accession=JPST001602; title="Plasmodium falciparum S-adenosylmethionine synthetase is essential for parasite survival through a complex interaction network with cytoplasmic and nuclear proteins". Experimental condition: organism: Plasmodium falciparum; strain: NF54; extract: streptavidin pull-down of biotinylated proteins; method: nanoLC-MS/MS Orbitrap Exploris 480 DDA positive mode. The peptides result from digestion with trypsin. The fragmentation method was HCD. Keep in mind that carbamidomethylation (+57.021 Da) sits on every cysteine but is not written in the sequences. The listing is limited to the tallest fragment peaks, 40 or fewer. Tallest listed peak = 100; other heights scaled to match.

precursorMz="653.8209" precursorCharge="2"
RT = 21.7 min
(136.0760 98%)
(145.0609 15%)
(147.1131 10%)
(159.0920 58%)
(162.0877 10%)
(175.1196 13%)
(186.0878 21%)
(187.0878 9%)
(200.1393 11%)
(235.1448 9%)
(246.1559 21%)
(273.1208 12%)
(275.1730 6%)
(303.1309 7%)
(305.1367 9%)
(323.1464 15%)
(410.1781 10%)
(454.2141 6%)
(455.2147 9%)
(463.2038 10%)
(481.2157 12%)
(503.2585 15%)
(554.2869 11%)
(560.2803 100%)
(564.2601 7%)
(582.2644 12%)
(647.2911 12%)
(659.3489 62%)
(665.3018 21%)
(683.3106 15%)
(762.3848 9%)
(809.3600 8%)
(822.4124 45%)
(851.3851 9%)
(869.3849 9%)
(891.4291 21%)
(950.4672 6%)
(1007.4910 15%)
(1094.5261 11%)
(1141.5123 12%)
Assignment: STNIEENMIQK (0.90)
Theoretical neutral mass: 1305.6235 Da | Mass error: +2.9 ppm | Backbone bonds with an ion: 5 of 10 | Neutral mass: 1305.627 Da | Order taken from the database: S1-N3, E6-I9
Interpreted peaks: 147.11 is y1; 275.17 is y2; 303.13 is b3; 762.38 is y6; 891.43 is y7